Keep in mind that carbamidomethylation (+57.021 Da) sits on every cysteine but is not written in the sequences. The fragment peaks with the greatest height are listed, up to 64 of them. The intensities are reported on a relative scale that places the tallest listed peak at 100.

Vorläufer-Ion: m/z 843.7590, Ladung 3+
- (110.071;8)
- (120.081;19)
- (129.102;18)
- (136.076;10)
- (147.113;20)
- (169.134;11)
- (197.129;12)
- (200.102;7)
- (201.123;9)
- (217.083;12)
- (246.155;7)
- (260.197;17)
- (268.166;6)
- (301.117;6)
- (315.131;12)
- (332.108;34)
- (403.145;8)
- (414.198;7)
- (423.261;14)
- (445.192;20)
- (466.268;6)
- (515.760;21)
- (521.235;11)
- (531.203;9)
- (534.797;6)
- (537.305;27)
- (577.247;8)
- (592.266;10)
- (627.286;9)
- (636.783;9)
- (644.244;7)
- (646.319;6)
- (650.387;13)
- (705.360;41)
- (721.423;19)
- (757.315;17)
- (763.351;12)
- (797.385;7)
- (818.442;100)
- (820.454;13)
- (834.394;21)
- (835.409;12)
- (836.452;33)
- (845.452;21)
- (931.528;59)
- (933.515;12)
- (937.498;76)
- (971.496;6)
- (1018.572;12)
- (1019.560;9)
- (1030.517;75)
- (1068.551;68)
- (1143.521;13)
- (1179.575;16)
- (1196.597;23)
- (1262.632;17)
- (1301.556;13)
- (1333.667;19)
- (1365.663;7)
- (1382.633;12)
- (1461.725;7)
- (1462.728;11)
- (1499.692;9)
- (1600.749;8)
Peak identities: 147.11 is y1 +K | 260.20 is y2 +L | 423.26 is y3 +Y | 537.31 is y4 +N | 650.39 is y5 +L | 721.42 is y6 +A | 836.45 is y7 +D | 937.50 is y8 +T | 1068.55 is y9 +M | 1196.60 is y10 +Q | 521.24 is b4 | 592.27 is b5 +A | 705.36 is b6 +L | 818.44 is b7 +I | 931.53 is b8 +I | 466.27 is b8²⁺ | 1018.57 is b9 +S | 1262.63 is b11 +ED | 1333.67 is b12 +A | 1461.73 is b13 +Q | 129.10 is y1-H2O | 1179.58 is y10-NH3 | 200.10 is internal-AQ | 201.12 is internal-IS | 217.08 is internal-SE | 301.12 is internal-NDA | 315.13 is internal-DAQ | 332.11 is internal-SED | 403.15 is internal-SEDA | 414.20 is internal-NDAL | 445.19 is internal-ISED | 136.08 is Imm-Y | 1462.73 is b13 M+1
Sequence: KYNDALIISEDAQMTDALNYLK, probability 99%
Mods: none; Molecular formula: C111H177N27O38S; Calculated monoisotopic mass: 2528.2469 Da; Error: +3.3 ppm; Share of listed intensity explained: 65%; Backbone bonds with an ion: 17 of 21; Source protein: Antiviral innate immune response receptor RIG-I (Rigi, Q6Q899); Protein positions: 548-569; Measured neutral mass: 2528.255 Da; Order not fixed by the main ion series: K1-D4, E10-D11

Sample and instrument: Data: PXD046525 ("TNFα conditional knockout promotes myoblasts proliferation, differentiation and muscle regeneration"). This sample is of Mus musculus origin. Protein cleavage by trypsin. Instrument: Orbitrap Exploris 480 (fragmentation by HCD).